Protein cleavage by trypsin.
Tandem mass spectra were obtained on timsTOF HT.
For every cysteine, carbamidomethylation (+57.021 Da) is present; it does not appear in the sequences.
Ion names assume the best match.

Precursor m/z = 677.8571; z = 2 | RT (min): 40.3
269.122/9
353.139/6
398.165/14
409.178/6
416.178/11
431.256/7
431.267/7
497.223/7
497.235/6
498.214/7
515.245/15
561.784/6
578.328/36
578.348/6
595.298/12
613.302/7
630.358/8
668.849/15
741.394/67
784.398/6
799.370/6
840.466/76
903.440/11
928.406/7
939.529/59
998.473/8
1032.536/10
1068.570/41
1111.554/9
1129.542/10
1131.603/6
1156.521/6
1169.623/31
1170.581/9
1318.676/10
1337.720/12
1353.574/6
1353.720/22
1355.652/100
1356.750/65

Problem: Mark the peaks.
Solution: 431.256 y4; 578.328 y5 +F; 741.394 y6 +Y; 840.466 y7 +V; 939.529 y8 +V; 1068.570 y9 +E; 1169.623 y10 +T; 416.178 b4; 515.245 b5 +V; 269.122 b3-H2O; 398.165 b4-H2O; 497.235 b5-H2O; 498.214 b5-NH3; 668.849 precursor-H2O²⁺

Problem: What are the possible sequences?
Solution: NATEVVYFGNLK - confident

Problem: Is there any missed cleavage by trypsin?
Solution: It has none.

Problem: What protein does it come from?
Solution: TerD family protein (D1632_16005, A0A3M7LC08), residues 61 to 72 (other genes whose proteins hold it: 1).

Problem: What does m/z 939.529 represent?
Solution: You are looking at y8 at m/z 939.529, which corresponds to the last 8 residues (VVYFGNLK), charge 1+.

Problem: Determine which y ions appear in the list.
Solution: y4, y5, y6, y7, y8, y9 and y10.